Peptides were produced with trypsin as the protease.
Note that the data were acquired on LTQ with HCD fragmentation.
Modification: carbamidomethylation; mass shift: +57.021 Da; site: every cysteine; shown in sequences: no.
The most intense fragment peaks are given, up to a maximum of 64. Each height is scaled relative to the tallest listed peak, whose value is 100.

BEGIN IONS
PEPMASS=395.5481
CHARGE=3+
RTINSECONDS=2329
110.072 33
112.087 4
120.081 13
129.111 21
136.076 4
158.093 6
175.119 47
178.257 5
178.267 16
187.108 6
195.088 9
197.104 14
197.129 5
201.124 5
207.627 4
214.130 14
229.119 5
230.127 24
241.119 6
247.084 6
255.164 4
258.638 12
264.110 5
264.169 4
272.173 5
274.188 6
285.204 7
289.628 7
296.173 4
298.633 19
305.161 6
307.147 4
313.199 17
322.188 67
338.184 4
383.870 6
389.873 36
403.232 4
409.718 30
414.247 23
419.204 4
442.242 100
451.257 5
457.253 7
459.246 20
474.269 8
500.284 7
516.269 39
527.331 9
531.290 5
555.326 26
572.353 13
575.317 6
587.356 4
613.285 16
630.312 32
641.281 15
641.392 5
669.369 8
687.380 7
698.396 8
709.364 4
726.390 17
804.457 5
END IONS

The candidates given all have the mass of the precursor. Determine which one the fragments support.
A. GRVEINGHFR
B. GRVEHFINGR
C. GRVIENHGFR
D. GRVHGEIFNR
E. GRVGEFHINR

Best fit: A
Looking at matched b and y ions, we get 13 for A, 4 for B, 9 for C, 3 for D and 3 for E.

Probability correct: 0.99
Peak annotations: 110.072 H immonium, 112.087 R-17 immonium, 120.081 F immonium, 158.093 y(1)-17, 175.119 y(1), 195.088 int. GH, 197.104 b(2)-17, 201.124 int. VE-28, 214.130 b(2), 229.119 int. VE, 230.127 y(3)(2+), 258.638 y(4)(2+), 285.204 a(3), 296.173 b(3)-17, 305.161 y(2)-17, 307.147 y(5)-17(2+), 313.199 b(3), 322.188 y(2), 389.873 p-17(3+), 414.247 a(4), 442.242 b(4), 459.246 y(3), 516.269 y(4), 527.331 a(5), 555.326 b(5), 613.285 y(5)-17, 630.312 y(5), 669.369 b(6), 698.396 a(7), 709.364 b(7)-17, 726.390 b(7)